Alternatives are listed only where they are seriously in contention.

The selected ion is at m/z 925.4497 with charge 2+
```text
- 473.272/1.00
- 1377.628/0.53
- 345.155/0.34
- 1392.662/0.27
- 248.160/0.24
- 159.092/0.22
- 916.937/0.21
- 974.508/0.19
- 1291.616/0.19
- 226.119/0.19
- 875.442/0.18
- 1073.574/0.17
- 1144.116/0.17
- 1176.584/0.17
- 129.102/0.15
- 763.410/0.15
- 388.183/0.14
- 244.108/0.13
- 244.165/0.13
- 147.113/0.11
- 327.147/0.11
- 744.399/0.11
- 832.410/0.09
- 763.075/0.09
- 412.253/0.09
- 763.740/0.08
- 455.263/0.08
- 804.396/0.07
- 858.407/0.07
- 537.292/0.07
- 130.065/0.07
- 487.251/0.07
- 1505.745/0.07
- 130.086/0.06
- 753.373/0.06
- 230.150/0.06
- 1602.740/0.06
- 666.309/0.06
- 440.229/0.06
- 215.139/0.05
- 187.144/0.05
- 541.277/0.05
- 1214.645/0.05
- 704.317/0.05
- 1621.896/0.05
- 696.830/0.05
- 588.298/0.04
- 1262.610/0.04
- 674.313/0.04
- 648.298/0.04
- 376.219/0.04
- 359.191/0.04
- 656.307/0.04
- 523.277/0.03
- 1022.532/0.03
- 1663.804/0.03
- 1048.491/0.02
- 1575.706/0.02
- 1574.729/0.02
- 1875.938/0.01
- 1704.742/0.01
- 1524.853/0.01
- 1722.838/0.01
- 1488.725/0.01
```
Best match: WGTLTDCVVMRDPQTK (99%)
PTMs: none
Precursor mass error: -0.8 ppm
Explained intensity: 79%
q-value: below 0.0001
Order not shown by the fragments: none
Interpreted peaks:
129.102,y1-18
130.086,y1-17
147.113,y1
159.092,imm W
187.144,internal-TL-28
215.139,internal-TL
226.119,internal-PQ
230.150,y2-18
244.108,b2
248.160,y2
327.147,b3-18
345.155,b3
359.191,y3-17
376.219,y3
440.229,b4-18
455.263,y4-18
473.272,y4
537.292,y9^2
541.277,b5-18
588.298,y5
656.307,b6-18
674.313,b6
696.830,y12^2
744.399,y6
753.373,y13^2
832.410,y15^2
858.407,y7-17
875.442,y7
916.937,precursor-17^2
974.508,y8
1073.574,y9
1176.584,y10
1262.610,b11
1291.616,y11
1377.628,b12
1392.662,y12
1488.725,y13-17
1505.745,y13
1602.740,b14
1663.804,y15

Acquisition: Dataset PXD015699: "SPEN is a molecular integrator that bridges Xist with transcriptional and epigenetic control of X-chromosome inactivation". Sample origin: Mus musculus. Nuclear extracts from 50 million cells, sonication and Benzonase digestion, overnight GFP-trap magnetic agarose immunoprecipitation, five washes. The sample: material: nuclear extract; extract: GFP-trap immunoprecipitate. Digest: trypsin. Which instrument and fragmentation? Q Exactive HF-X and HCD.